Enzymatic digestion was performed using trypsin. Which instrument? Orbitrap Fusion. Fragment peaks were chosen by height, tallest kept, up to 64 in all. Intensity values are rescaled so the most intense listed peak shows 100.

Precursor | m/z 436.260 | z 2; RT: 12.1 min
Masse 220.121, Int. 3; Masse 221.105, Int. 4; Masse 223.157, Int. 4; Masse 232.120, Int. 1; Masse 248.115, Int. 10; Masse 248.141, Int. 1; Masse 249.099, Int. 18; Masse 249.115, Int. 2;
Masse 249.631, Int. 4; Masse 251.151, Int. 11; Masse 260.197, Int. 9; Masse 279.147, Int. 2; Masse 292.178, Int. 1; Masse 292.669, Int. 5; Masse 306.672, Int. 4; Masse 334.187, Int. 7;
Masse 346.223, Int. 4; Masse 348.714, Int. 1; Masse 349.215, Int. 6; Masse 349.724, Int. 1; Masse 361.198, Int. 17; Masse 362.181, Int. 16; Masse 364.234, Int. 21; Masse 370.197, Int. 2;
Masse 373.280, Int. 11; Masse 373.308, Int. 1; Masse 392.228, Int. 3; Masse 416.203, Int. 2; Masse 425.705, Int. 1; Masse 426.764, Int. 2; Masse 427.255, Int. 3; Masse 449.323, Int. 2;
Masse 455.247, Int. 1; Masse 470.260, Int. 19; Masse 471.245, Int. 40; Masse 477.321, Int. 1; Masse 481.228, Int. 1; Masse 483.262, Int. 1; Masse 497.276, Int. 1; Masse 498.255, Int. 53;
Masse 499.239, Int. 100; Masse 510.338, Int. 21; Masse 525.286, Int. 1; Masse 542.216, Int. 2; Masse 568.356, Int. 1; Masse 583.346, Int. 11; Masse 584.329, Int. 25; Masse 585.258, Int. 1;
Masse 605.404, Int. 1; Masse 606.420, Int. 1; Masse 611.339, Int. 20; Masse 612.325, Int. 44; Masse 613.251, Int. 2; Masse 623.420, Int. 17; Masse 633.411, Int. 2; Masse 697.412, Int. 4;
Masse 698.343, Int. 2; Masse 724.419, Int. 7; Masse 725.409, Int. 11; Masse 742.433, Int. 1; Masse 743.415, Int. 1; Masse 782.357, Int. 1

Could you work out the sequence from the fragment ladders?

Charge 2+ and m/z 436.260 put the neutral mass of the precursor at 870.505 Da.

We read the y series from the C-terminus, starting from water plus a proton (19.018):
y2 260.197: +241.179 = a gap (could be K + L/I, in either order)
y3 373.280: +113.083 = L/I
y4 510.338: +137.058 = H
y5 623.420: +113.082 = L/I
Beyond the last y ion, up to the whole peptide (MH+): 248.09 = a gap (could be M(+15.99) + T, in either order)

b fragments, read from the N-terminus, starting with one proton (1.007):
b2 249.099: +248.092 = a gap (could be M(+15.99) + T, in either order)
b3 362.181: +113.082 = L/I
b4 499.239: +137.058 = H
b5 612.325: +113.086 = L/I
b6 725.409: +113.084 = L/I
What is left from the last b ion to MH+ less water: 128.09 = K

Together the steps give <gap 248.092>LHLLK, with each open stretch written as its mass. L = Leu or Ile.

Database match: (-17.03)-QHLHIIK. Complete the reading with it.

Gap 248.092 -> (-17.03)-QH (248.091)
Its calculated mass is 870.508 Da, and the precursor gives 870.505.

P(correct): 99%
Marked peaks: 221.105: a2 | 249.099: b2 | 251.151: int(HL) | 260.197: y2 | 334.187: a3 | 362.181: b3 | 364.234: int(LHI) | 373.280: y3 | 427.255: precursor-H2O++ | 471.245: a4 | 481.228: b4-H2O | 499.239: b4 | 510.338: y4 | 584.329: a5 | 612.325: b5 | 623.420: y5 | 697.412: a6 | 725.409: b6